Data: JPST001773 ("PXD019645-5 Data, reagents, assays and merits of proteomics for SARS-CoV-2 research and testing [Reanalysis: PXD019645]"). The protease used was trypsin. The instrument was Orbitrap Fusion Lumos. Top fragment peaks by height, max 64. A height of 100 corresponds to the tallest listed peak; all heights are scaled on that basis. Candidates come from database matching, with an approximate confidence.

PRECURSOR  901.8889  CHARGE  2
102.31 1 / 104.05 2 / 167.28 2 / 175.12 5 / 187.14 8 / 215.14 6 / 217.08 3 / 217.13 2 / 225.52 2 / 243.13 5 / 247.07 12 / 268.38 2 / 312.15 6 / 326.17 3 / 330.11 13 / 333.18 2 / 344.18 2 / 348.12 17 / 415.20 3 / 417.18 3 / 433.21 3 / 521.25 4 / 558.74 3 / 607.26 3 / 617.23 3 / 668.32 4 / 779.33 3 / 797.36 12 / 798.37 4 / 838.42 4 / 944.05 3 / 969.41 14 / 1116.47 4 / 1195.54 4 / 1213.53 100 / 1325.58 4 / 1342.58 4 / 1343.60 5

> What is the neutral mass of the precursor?
The expression (m/z − 1.00728) × 2 evaluates to 1801.763 Da.

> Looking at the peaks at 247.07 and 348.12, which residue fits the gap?
The step is 101.05; threonine (T) has residue mass 101.05 and matches it.

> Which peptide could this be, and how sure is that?
MDTLEPFGDEFSGMAR
ID confidence: 99%

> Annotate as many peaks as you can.
immonium M (104.05); y1 (175.12); TL-CO internal (187.14); TL internal (215.14); DT internal (217.08); LE internal (243.13); b2 (247.07); b3-H2O (330.11); b3 (348.12); PFGD internal (417.18); y5 (521.25); y10++ (558.74); y11++ (607.26); y6 (668.32); y7 (797.36); y9 (969.41); y10 (1116.47); y11 (1213.53); y12 (1342.58)

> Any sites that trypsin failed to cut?
No.